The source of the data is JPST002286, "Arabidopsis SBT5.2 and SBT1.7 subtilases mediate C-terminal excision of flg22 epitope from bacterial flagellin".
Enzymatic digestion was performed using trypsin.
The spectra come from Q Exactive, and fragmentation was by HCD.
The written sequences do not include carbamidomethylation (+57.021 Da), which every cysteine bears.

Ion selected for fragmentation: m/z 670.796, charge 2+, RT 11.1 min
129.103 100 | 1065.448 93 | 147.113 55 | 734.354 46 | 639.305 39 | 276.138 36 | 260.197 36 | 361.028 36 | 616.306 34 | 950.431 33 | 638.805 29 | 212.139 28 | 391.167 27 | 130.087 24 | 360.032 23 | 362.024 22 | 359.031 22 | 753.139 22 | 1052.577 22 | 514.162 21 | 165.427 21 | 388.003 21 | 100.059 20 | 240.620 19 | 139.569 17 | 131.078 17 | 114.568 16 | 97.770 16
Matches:
#1 M[+15.9949]KDTDSEEELK: 99%
Elemental formula: C53H89N13O25S
Calculated mass: 1339.5813 Da
Matched intensity: 43%
Neutral mass: 1339.577 Da
Peak assignments:
129.103  y1-18
130.087  y1-17
147.113  y1
212.139  b2-64
260.197  y2
276.138  b2
391.167  b3
734.354  y6
950.431  y8